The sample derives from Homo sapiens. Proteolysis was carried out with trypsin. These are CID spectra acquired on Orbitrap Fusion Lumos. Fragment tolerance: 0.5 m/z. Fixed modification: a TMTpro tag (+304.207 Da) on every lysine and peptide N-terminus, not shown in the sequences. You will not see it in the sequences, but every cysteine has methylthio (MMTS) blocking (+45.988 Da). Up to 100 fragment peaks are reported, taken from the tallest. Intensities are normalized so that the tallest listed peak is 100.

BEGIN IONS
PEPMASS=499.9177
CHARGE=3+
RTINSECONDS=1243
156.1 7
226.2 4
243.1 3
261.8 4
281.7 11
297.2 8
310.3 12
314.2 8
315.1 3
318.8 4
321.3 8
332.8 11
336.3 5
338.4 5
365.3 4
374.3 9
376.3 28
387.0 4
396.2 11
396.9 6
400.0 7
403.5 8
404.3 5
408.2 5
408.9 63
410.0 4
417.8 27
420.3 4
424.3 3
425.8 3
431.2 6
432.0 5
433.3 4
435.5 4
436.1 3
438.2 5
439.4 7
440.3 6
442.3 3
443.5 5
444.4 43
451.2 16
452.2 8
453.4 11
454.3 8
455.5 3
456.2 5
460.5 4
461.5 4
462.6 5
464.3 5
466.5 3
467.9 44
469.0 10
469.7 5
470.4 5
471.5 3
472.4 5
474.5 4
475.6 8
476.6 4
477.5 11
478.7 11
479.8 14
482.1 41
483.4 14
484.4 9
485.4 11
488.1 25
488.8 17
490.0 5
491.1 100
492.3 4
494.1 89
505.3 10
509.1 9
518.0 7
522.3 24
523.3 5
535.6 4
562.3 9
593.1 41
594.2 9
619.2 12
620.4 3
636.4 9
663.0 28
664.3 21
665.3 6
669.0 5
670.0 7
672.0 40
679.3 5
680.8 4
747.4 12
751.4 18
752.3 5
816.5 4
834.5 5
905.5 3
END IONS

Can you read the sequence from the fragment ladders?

Precursor (3+) at m/z 499.9177: neutral mass 1496.731 Da.

y series (read from the C-terminus; start 19.018, water plus a proton):
y1 156.1: +137.1 = H
y3 314.2: +158.1 = a gap that could be A + S, or G + T
y4 451.2: +137.0 = H
y5 522.3: +71.1 = A
y ion 751.4: +229.1 = a gap that could be D + N, or Q + T
From the last y ion to the whole peptide (MH+): 746.3 = a stretch of undetermined residues

Beginning at a proton (1.007), read the b ions from the N-terminus:
b2 505.3: +504.3 = a gap that could be A + E, or L/I + S, or T + V, after taking off the terminal +304.21
b3 562.3: +57.0 = G
b4 619.2: +56.9 = G
b5 747.4: +128.2 = Q
b6 834.5: +87.1 = S
b7 905.5: +71.0 = A

b 905.5 plus y 522.3 differs from the neutral mass plus two protons by 70.9 = A

Sequence with mass gaps: [504.3 Da]GGQSAAAH[158.1 Da]H.

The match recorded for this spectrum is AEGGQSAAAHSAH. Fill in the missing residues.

- [+304.2071]-AE: calculated 504.287, observed 504.3
- SA: calculated 158.069, observed 158.1
Peptide mass: 1496.729 Da (calculated).

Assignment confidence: 0.99
Peak labels: 156.1 [y1], 297.2 [y6²⁺], 314.2 [y3], 332.8 [y7²⁺], 376.3 [b1 or y8²⁺], 408.9 [b6-H2O²⁺], 417.8 [b6²⁺], 444.4 [b7-H2O²⁺], 451.2 [y4], 453.4 [b7²⁺], 479.8 [b8-H2O²⁺], 494.1 [precursor-H2O³⁺], 505.3 [b2], 522.3 [y5], 523.3 [y5 isotope], 562.3 [b3], 593.1 [y6 or b10²⁺], 619.2 [b4], 620.4 [b4 isotope], 636.4 [b11²⁺], 663.0 [b12-H2O²⁺], 672.0 [b12²⁺], 747.4 [b5], 751.4 [y8], 752.3 [y8 isotope], 834.5 [b6], 905.5 [b7]